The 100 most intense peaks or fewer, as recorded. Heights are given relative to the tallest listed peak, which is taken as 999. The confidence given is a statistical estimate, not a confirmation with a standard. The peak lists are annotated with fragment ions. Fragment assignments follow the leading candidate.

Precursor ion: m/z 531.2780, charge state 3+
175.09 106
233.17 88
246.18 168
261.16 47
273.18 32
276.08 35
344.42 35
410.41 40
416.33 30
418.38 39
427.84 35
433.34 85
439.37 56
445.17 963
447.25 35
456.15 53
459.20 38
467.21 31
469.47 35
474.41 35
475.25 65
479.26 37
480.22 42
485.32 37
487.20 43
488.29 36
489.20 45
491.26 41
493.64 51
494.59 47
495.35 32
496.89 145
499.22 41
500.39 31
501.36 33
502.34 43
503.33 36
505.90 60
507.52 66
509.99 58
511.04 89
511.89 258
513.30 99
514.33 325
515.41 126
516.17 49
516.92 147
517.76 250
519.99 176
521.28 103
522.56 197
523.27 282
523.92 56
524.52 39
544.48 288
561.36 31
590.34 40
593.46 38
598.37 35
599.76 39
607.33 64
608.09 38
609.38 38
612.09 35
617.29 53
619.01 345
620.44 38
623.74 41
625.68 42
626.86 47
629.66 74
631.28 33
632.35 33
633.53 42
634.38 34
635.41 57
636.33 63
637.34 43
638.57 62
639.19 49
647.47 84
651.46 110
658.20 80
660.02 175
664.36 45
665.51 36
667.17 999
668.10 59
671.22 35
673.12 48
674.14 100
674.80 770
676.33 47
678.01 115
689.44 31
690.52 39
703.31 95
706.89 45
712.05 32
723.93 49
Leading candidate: unassigned
Precursor neutral mass: 1590.812 Da

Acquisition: The specimen is from Mus musculus. Experimental condition: strain: C57BL/6J; material: soleus muscle; treatment: hindlimb unloading. Enzyme: trypsin. The instrument in this experiment was LTQ Orbitrap Elite. The fragment scans are low resolution (about ±0.5 m/z).